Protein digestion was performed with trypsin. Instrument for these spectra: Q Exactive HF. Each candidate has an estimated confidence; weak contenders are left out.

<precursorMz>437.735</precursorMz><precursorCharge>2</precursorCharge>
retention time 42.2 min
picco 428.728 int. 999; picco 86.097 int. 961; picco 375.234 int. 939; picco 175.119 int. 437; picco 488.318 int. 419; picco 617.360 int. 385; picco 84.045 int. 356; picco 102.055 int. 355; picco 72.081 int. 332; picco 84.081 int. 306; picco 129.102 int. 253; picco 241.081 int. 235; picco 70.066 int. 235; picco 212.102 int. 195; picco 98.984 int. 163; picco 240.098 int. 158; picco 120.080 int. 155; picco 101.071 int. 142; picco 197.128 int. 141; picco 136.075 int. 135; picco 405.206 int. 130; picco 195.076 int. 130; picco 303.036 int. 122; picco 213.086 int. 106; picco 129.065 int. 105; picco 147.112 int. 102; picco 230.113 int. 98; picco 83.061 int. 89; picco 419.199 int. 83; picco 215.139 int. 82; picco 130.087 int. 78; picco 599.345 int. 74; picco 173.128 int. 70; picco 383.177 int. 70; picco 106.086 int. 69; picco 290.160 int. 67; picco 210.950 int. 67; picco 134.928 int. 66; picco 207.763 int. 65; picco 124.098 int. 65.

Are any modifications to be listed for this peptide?
No reportable modification.

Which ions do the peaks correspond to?
mz,ion
175.119,y1+
375.234,y3+
488.318,y4+
617.360,y5+
599.345,y5-H2O+
240.098,b2-H2O+
241.081,b2-NH3+
101.071,a1+
230.113,a2+
428.728,precursor-H2O++
84.045,Imm-E-H2O
86.097,Imm-L/I
102.055,Imm-E

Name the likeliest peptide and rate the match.
QEEISIR (prob. 98%)